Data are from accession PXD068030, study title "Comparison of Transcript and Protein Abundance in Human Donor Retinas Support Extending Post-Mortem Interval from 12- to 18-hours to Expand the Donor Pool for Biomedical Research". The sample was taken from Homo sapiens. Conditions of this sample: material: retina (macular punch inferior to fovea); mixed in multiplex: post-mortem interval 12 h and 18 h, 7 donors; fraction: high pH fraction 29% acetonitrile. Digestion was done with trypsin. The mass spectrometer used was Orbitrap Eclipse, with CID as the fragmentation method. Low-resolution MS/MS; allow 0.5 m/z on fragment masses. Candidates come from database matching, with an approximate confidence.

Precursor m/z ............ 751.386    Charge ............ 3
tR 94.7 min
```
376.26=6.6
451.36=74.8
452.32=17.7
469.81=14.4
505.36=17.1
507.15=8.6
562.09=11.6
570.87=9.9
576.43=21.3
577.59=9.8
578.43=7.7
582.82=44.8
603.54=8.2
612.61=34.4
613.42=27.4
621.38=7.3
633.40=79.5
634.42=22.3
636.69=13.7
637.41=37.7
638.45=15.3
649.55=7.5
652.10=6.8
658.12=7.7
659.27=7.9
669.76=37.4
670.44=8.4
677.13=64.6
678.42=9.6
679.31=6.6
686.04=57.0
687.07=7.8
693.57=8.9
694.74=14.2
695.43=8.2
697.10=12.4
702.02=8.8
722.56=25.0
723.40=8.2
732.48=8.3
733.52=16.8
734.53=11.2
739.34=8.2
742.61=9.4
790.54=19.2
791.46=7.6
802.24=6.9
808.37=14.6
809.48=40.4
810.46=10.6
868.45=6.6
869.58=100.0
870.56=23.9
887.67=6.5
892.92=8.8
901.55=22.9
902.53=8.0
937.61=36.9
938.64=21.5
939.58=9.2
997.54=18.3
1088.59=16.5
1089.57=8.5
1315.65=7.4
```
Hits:
#1 [TMTpro]-ASLTLFC[Trioxidation]PEEGDWK[TMTpro], probable, 90%
Chemical formula: C88[13C]14H156N18[15N]4O32S | Calculated mass: 2251.1328 Da | From protein: Microtubule-associated protein 1B (MAP1B, P46821) | Residues: 184-197 | Species: Homo sapiens | Observed mass: 2251.136 Da
Explained peaks: 451.36 y1 +K[TMTpro], 637.41 y2 +W, 809.48 y4 +GD, 582.82 y7^2 +PEE, 1315.65 y8 +C[Trioxidation], 376.26 b1 +[TMTpro]-A, 576.43 b3 +SL, 790.54 b5 +TL, 937.61 b6 +F, 1088.59 b7 +C[Trioxidation], 722.56 b10^2 +PEE, 808.37 b12^2 +GD, 901.55 b13^2 +W, 452.32 y1 iso1, 577.59 b3 iso1, 638.45 y2 iso1, 810.46 y4 iso1, 1089.57 b7 iso1